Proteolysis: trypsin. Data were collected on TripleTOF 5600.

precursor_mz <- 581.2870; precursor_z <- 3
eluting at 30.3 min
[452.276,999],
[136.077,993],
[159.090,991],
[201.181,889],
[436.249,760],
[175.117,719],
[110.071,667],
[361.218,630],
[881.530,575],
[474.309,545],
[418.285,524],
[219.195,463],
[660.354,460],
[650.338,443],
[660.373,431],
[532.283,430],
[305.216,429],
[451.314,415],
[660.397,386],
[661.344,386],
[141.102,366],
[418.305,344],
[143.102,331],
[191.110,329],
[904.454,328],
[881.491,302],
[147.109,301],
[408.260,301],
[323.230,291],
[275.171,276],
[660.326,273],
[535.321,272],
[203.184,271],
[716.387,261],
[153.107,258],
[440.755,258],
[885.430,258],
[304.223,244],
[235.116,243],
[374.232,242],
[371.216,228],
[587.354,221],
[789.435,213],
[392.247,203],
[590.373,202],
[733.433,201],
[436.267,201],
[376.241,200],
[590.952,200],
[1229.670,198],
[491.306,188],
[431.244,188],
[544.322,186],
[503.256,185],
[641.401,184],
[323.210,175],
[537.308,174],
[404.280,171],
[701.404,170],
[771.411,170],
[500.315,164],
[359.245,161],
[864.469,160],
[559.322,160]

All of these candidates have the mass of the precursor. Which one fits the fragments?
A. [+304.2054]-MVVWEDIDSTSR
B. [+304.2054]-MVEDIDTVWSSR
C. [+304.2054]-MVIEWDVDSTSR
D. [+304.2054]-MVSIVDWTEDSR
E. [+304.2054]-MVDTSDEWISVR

Option E, [+304.2054]-MVDTSDEWISVR. Number of matched b and y ions: 3 for A, 3 for B, 3 for C, 3 for D and 9 for E.

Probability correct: 99%
Ion assignments: 175.117 [y1], 361.218 [y3], 474.309 [y4], 660.373 [y5], 789.435 [y6], 904.454 [y7], 436.249 [b1], 535.321 [b2], 650.338 [b3], 771.411 [y6-H2O], 408.260 [a1], 159.090 [imm. W], 305.216 [tag ion]